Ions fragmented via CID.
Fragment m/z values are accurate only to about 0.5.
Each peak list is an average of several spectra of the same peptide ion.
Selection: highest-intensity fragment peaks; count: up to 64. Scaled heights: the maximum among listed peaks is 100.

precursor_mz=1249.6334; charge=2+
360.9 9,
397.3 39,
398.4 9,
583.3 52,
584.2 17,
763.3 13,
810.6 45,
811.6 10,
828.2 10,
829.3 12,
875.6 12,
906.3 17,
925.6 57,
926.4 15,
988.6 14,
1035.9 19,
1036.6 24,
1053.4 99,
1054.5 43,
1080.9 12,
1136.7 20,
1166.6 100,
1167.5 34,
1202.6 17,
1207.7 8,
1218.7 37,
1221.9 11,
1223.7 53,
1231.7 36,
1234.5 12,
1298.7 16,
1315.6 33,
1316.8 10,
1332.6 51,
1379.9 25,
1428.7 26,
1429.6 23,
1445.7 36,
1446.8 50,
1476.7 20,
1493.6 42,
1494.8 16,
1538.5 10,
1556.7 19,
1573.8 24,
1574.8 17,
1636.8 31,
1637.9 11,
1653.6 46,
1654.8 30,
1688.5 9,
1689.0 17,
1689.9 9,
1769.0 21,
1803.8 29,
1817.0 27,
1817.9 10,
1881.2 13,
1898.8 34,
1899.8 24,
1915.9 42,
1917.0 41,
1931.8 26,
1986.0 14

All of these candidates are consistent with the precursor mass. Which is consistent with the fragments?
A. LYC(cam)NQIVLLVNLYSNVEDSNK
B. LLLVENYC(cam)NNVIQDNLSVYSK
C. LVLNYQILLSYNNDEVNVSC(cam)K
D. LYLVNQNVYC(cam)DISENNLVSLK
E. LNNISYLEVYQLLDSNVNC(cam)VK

B
b and y ions matched to peaks: 1 for A, 16 for B, 3 for C, 2 for D and 0 for E.

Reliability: 99%
Annotated peaks:
mz,ion
1166.6,y10
1053.4,y9
925.6,y8
583.3,y5
1332.6,b11
1653.6,y14
810.6,y7
1054.5,y9 isotope
1915.9,b16
1493.6,y13
1917.0,b16 isotope
397.3,y3
1445.7,b12
1167.5,y10 isotope
1315.6,b11-NH3
1817.0,y15
1428.7,b12-NH3
1379.9,y12
1036.6,y9-NH3
1573.8,b13
1429.6,b12-NH3 isotope
1136.7,y19²⁺
1476.7,y13-NH3
1556.7,b13-NH3
1689.0,b14
584.2,y5 isotope
1574.8,b13 isotope
926.4,y8 isotope
1986.0,b17-NH3
988.6,b8-NH3
1817.9,y15 isotope
811.6,y7 isotope
398.4,y3 isotope
1689.9,b14 isotope